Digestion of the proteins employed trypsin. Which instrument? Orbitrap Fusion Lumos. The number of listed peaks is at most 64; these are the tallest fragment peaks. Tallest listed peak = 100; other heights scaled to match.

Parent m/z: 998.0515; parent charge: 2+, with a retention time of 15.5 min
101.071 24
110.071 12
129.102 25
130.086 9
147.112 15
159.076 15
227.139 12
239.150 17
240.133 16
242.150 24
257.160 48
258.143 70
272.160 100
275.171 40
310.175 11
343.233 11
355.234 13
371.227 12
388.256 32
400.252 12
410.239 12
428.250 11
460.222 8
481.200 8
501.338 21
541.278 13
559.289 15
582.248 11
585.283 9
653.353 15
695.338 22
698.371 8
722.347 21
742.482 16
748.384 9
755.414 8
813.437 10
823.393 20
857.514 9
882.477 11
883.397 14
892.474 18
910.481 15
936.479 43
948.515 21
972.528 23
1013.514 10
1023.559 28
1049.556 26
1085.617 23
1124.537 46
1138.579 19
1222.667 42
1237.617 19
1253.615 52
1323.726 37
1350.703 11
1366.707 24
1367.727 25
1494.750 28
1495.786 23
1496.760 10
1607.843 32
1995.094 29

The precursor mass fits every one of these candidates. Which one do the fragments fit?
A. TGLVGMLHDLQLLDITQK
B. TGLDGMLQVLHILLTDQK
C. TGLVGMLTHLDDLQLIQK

TGLVGMLTHLDDLQLIQK, option C. Matches among the b and y ions: 8 for A, 4 for B and 22 for C.

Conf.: 99%
Ions assigned: 101.071 = imm Q, 110.071 = imm H, 129.102 = y1-H2O, 130.086 = y1-NH3, 147.112 = y1, 159.076 = b2, 242.150 = int LQ, 257.160 = y2-H2O, 258.143 = y2-NH3, 272.160 = b3, 275.171 = y2, 343.233 = a4, 355.234 = int LQL, 371.227 = b4, 388.256 = y3, 400.252 = a5, 410.239 = b5-H2O, 428.250 = b5, 481.200 = int HLDD, 501.338 = y4, 541.278 = b6-H2O, 559.289 = b6, 653.353 = y11-H2O(2+), 742.482 = y6, 755.414 = b8-H2O, 857.514 = y7, 892.474 = b9-H2O, 910.481 = b9, 972.528 = y8, 1023.559 = b10, 1085.617 = y9, 1138.579 = b11, 1222.667 = y10, 1253.615 = b12, 1323.726 = y11, 1366.707 = b13, 1494.750 = b14, 1607.843 = b15, 1995.094 = parent